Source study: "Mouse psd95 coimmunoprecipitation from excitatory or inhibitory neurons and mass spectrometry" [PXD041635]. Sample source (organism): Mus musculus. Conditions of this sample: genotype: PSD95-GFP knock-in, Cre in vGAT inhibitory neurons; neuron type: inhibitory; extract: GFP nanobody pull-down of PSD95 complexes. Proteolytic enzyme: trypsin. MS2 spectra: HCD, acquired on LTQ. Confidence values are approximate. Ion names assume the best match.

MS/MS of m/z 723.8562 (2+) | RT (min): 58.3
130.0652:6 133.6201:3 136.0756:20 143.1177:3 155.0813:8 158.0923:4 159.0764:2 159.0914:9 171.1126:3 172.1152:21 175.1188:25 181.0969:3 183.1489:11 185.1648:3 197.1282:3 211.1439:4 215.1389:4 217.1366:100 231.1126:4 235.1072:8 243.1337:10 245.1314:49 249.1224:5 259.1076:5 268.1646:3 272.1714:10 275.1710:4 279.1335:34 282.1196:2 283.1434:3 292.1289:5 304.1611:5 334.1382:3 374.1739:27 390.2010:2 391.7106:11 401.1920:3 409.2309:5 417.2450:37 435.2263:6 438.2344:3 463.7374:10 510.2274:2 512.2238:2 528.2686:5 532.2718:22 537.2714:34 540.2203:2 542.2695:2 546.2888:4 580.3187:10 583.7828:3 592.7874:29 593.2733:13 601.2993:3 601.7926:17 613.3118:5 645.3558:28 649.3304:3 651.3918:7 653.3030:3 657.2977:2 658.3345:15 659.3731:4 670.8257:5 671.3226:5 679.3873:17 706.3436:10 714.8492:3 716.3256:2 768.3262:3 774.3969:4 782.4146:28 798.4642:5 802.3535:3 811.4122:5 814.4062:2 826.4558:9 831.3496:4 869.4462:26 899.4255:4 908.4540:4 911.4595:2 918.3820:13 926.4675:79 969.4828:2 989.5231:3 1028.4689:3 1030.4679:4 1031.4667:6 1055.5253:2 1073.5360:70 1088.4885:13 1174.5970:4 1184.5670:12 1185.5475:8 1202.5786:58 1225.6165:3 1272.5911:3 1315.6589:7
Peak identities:
175.12 y1+
304.16 y2+
417.25 y3+
532.27 y4+
645.36 y5+
782.41 y6+
391.71 y6++
869.45 y7+
435.23 y7++
926.47 y8+
463.74 y8++
1073.54 y9+
537.27 y9++
1202.58 y10+
601.79 y10++
1315.66 y11+
658.33 y11++
245.13 b2+
374.17 b3+
802.35 b7+
1030.47 b9+
1272.59 b11+
158.09 y1-NH3+
908.45 y8-H2O+
1055.53 y9-H2O+
528.27 y9-H2O++
1184.57 y10-H2O+
1185.55 y10-NH3+
592.79 y10-H2O++
593.27 y10-NH3++
649.33 y11-H2O++
217.14 a2+
714.85 precursor-H2O++
215.14 internal LE-CO
243.13 internal LE
282.12 internal GSH
292.13 internal FGS
334.14 internal EFG
390.20 internal LEF
First choice: MLEFGSHLDLER, probability 0.99
PTMs: none | Monoisotopic mass: 1445.6973 Da | Share of listed intensity explained: 68% | Bond coverage: 11 of 11 | Precursor neutral mass: 1445.698 Da